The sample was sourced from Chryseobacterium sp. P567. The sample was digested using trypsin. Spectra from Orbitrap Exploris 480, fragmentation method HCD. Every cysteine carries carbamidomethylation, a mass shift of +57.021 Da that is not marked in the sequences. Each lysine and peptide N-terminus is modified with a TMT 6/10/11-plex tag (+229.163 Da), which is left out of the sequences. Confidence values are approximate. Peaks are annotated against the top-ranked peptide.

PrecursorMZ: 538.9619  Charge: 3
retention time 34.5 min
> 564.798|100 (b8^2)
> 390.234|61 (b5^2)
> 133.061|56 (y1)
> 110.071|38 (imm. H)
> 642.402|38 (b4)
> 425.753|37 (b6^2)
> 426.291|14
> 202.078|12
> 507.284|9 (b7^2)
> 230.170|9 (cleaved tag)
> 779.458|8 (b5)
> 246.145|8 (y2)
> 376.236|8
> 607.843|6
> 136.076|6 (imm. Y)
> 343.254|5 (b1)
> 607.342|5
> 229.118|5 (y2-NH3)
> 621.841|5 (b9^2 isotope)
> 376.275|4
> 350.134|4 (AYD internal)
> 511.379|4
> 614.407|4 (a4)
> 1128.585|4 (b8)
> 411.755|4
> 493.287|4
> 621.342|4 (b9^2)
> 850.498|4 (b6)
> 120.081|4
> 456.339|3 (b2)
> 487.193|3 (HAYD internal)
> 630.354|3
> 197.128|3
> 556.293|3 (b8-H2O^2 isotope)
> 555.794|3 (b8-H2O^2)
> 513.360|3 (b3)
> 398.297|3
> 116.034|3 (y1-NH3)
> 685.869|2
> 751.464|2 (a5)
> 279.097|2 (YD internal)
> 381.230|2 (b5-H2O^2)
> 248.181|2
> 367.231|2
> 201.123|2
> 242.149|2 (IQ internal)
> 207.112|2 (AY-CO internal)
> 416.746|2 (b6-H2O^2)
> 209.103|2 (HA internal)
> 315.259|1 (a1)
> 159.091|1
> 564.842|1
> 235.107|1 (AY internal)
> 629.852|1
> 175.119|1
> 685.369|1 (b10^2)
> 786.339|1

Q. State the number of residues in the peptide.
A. Residue count: 12.

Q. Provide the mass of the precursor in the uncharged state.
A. 1613.864 Da, the result of (m/z minus 1.00728) times 3.

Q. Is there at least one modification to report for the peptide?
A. Modifications to report: none.

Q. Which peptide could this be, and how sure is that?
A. LLGEHAYDIQIN
Confidence in the match: 99%
Close rivals: none close

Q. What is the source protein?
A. 3-oxoacyl-[acyl-carrier-protein] synthase 2 (fabF, A0A1Z3W4X1, Chryseobacterium indologenes), residues 322 to 333; number of other genes with the same peptide: 1.

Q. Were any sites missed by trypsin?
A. Missed sites: 0.

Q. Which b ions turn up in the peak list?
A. b1, b2, b3, b4, b5, b6, b7, b8, b9 and b10.

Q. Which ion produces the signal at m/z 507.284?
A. What appears at m/z 507.284 is b7^2, namely the first 7 residues (LLGEHAY), charge 2+.